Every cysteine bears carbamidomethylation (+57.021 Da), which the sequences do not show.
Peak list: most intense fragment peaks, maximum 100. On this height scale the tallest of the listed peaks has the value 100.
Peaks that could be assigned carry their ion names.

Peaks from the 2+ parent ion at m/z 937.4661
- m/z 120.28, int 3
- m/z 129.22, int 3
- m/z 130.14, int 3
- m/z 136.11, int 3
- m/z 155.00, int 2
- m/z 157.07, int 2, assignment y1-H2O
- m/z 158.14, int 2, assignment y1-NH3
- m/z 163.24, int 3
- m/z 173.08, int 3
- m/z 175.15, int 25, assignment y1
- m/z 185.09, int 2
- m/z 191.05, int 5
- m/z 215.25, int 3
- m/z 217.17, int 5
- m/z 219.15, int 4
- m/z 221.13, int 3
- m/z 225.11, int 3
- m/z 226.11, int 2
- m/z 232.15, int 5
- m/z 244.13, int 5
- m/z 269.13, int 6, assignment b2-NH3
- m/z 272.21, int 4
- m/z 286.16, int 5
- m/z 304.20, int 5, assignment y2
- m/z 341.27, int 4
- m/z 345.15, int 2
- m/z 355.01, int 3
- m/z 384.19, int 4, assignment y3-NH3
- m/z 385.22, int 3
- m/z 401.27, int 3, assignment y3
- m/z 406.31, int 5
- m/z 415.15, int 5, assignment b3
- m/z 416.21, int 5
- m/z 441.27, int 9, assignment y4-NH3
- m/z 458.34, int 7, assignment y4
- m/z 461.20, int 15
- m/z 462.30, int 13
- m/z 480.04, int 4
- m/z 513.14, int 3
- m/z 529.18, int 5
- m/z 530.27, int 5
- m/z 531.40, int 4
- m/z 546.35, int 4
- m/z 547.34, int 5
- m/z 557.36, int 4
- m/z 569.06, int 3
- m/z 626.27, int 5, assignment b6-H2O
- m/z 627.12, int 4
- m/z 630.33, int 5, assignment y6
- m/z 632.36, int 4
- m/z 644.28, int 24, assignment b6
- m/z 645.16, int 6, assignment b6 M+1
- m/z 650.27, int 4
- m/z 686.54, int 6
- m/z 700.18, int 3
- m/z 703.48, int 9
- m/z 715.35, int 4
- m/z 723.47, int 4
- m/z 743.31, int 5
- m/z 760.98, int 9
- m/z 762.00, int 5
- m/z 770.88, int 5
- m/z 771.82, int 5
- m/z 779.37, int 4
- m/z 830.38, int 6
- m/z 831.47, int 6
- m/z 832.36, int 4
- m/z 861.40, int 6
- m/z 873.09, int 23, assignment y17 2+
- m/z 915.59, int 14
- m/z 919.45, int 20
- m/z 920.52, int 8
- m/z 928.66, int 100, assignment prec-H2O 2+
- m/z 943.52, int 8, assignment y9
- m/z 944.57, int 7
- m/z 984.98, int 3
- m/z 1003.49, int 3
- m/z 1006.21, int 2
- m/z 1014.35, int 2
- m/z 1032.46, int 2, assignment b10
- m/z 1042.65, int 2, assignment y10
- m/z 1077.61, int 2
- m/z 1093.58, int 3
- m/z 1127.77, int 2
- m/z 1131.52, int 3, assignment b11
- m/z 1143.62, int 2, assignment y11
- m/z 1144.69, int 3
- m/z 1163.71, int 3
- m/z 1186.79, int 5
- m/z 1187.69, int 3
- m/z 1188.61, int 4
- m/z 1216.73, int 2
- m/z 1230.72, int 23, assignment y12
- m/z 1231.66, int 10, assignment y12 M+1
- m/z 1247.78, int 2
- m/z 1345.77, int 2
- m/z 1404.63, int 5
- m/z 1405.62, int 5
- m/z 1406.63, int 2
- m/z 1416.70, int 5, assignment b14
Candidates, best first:
  EREGGDSTVTVLTAGPER - 0.99
Calculated monoisotopic mass: 1872.9177 Da
Explained intensity: 45%
Backbone bonds with an ion: 13 of 17
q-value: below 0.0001
Protein match: Electron transfer flavoprotein subunit beta (etfB, I7G6A9)
Protein positions: 52-69
Organism: Mycolicibacterium smegmatis
Neutral mass: 1872.918 Da

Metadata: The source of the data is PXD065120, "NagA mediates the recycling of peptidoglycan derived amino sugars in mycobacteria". Organism: Mycolicibacterium smegmatis. Experimental condition: material: whole cells; medium: Middlebrook 7H9; time: mid-exponential phase (OD600 0.8); genotype: wild type. The digesting enzyme was trypsin. Acquisition instrument: Orbitrap Fusion. MS2 resolution: low (0.5 m/z tolerance).